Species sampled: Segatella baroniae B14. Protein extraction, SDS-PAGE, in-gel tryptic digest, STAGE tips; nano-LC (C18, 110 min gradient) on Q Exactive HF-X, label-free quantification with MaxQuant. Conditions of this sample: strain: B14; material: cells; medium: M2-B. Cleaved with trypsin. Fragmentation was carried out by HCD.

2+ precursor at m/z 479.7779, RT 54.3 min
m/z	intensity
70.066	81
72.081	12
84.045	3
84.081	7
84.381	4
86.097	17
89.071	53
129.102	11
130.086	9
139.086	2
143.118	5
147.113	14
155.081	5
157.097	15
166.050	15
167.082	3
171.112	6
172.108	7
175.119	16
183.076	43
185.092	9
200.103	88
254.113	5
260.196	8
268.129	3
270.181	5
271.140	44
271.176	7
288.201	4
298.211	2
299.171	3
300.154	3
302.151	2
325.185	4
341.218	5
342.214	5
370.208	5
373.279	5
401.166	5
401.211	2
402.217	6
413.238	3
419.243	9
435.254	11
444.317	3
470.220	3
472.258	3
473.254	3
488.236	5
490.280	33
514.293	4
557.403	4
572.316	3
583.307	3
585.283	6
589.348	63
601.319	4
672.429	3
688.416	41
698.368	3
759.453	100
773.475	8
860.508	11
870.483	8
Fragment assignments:
mz,ion
175.12,y1 +R
288.20,y2 +L
419.24,y3 +M
490.28,y4 +A
589.35,y5 +V
688.42,y6 +V
759.45,y7 +A
200.10,b2 +AQ
271.14,b3 +A
370.21,b4 +V
271.18,y2-NH3
402.22,y3-NH3
473.25,y4-NH3
572.32,y5-NH3
870.48,y8-NH3
183.08,b2-NH3
254.11,b3-NH3
172.11,a2
342.21,a4
143.12,internal AV-CO
171.11,internal AV
270.18,internal AVV
299.17,internal QAV
302.15,internal VAM
341.22,internal AVVA
72.08,immonium V
84.05,immonium Q-NH3
86.10,immonium L/I
Sequence: AQAVVAMLR (0.99)
Elemental formula: C41H75N13O11S | Theoretical neutral mass: 957.5430 Da | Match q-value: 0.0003 | From protein: Major outer membrane protein OmpA (PBR_1963, D8DWD3) | Location: 329-337 | Neutral mass: 957.541 Da | Order not fixed by the main ion series: A1-Q2